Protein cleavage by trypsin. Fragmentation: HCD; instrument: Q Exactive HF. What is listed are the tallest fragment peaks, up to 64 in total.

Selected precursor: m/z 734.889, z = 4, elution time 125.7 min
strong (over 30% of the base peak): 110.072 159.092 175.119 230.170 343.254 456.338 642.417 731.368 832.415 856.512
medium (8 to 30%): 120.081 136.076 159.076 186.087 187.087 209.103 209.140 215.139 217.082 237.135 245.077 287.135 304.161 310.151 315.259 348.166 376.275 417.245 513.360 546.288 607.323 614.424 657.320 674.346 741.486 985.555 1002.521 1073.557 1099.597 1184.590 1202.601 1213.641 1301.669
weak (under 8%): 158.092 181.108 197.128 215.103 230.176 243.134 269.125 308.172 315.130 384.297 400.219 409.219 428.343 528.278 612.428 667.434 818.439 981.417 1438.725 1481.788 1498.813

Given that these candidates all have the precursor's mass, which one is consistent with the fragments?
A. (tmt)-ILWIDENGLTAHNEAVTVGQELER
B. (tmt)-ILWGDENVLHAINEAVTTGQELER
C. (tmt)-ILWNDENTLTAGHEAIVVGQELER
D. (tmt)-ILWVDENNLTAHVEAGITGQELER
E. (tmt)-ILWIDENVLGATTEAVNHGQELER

Choice D, (tmt)-ILWVDENNLTAHVEAGITGQELER. Matches among the b and y ions: 9 for A, 11 for B, 9 for C, 22 for D and 9 for E.

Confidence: 99%
Peak annotations: 175.119 y1, 304.161 y2, 417.245 y3, 546.288 y4, 674.346 y5, 731.368 y6, 832.415 y7, 1002.521 y9, 1073.557 y10, 1202.601 y11, 1301.669 y12, 1438.725 y13, 343.254 b1, 456.338 b2, 642.417 b3, 741.486 b4, 856.512 b5, 985.555 b6, 1099.597 b7, 1213.641 b8, 1498.813 b11, 818.439 b12^2+, 158.092 y1-17, 287.135 y2-17, 400.219 y3-17, 528.278 y4-18, 657.320 y5-17, 1184.590 y11-18, 1481.788 b11-17, 315.259 a1, 428.343 a2, 614.424 a3, 159.076 TG internal, 181.108 AH-28 internal, 186.087 GQ internal, 197.128 LT-18 internal, 209.103 AH internal, 209.140 HV-28 internal, 215.103 VD internal, 215.139 LT internal, 217.082 DE-28 internal, 237.135 HV internal, 243.134 EL internal, 245.077 DE internal, 308.172 AHV internal, 310.151 TAH internal, 315.130 GQE internal, 409.219 TAHV internal, 110.072 immonium H, 159.092 immonium W, 230.170 cleaved tag